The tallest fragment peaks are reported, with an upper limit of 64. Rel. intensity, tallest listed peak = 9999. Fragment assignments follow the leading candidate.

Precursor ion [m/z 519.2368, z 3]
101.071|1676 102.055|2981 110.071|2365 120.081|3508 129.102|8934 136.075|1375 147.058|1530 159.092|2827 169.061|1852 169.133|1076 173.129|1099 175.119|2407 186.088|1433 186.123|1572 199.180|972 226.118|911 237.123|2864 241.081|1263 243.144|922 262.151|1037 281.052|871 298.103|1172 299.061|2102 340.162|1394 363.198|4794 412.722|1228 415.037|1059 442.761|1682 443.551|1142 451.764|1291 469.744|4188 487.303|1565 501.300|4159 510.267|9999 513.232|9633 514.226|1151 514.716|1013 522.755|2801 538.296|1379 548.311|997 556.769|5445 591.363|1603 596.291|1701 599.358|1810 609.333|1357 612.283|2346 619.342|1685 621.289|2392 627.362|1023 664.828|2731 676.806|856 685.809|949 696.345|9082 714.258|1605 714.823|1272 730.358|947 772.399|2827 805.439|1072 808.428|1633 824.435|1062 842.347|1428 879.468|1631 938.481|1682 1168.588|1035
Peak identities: 510.267 [y4]; 513.232 [precursor-18^3+]; 696.345 [y5]; 556.769 [y9^2+]; 363.198 [y3]; 469.744 [y8^2+]; 120.081 [immonium F]; 102.055 [immonium E]; 159.092 [immonium W]; 175.119 [y1]; 621.289 [y10^2+]; 612.283 [y10-18^2+]; 169.061 [b2-17]; 938.481 [y8]; 101.071 [a1]; 714.258 [b7-18]; 186.123 [int. GK]; 186.088 [b2]; 842.347 [b8-18]; 340.162 [y5-17^2+]; 412.722 [y6^2+]; 298.103 [b3-17]; 824.435 [y6]; 262.151 [y2]; 514.716 [b9-18^2+]; 685.809 [y11^2+]; 243.144 [int. GGK]; 676.806 [y11-18^2+]
Proposed peptides:
1. QGEEC[Propionamide]GGKWFTSR, 0.90
PTMs: propionamide on C5
Cleavages seen: 10 of 12
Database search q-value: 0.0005
Stretches of unproven order: Q1-G2

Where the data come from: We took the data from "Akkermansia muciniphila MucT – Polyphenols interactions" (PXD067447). Sampled organism(s): Akkermansia muciniphila ATCC BAA-835. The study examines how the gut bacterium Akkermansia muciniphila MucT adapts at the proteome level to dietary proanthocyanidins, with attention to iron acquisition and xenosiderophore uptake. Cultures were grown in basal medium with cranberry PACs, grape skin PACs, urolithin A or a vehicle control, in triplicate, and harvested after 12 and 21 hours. Recorded for this sample: strain: MucT (ATCC BAA-835); material: cells; medium: basal medium; treatment: vehicle control; time: 21 h. enzyme=trypsin. MS2 spectra: HCD, acquired on Orbitrap Exploris 480.